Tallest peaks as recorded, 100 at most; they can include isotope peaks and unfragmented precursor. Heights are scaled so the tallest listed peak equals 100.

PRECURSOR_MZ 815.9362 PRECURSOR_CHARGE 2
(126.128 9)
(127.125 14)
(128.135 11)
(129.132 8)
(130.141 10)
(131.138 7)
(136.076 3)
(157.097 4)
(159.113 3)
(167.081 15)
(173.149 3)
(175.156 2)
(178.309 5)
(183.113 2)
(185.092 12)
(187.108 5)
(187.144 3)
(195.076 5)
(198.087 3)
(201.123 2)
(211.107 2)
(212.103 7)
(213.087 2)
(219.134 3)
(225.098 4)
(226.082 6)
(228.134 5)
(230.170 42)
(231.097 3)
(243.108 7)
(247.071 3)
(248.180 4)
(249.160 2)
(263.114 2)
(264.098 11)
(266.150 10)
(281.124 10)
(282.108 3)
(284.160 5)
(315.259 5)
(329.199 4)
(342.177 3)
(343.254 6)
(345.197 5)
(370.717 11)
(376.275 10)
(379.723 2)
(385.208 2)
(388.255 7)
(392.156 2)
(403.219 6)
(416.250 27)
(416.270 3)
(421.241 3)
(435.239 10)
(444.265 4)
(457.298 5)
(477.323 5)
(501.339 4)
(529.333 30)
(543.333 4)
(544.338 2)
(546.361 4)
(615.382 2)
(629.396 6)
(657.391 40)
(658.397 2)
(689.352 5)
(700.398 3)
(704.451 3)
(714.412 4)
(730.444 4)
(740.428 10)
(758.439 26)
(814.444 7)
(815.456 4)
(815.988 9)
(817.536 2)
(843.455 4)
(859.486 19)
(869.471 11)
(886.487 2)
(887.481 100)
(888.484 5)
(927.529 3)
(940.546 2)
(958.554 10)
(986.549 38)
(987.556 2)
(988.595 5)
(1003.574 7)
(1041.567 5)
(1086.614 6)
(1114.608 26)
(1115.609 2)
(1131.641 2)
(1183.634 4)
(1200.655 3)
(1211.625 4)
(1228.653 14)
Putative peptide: [TMT6plex]-WLQTEVQNPSVT
How sure: 0.99
Elemental formula: C70[13C]4H116N17[15N]O23
Monoisotopic mass: 1629.8565 Da
Error: +0.8 ppm
Explained intensity: 72%
Cleavages seen: 9 of 11
Source protein: Bifunctional epoxide hydrolase 2 (Ephx2, P34914)
Taxon: Mus musculus
Observed mass: 1629.858 Da
Cleavage: one end was not made by the enzyme
Stretches of unproven order: P9-S10, V11-T12
Assignments:
219.134  y2
403.219  y4
416.250  b1
529.333  b2
657.391  b3
758.439  b4
887.481  b5
986.549  b6
1114.608  b7
1228.653  b8
201.123  y2-H2O
385.208  y4-H2O
740.428  b4-H2O
869.471  b5-H2O
1211.625  b8-NH3
388.255  a1
501.339  a2
629.396  a3
730.444  a4
859.486  a5
958.554  a6
1086.614  a7
1200.655  a8
157.097  int PS-CO
159.113  int SV-CO
167.081  int PS-H2O
185.092  int PS
187.108  int SV
212.103  int NP
213.087  int TE-H2O
228.134  int VQ
231.097  int TE
243.108  int QN
266.150  int PSV-H2O
284.160  int PSV
342.177  int VQN
230.170  cleaved tag
126.128  reporter
127.125  reporter
128.135  reporter
129.132  reporter
130.141  reporter
131.138  reporter
658.397  b3 M+1
888.484  b5 M+1
987.556  b6 M+1
1115.609  b7 M+1

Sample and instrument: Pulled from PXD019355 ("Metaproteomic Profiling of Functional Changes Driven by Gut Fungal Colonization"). Origin (species): Mus musculus. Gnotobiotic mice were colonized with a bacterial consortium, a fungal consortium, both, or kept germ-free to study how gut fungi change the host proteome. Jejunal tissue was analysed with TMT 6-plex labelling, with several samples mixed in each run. Proteolytic enzyme: trypsin. Instrument used: Orbitrap Fusion Lumos. Fragmentation used: HCD.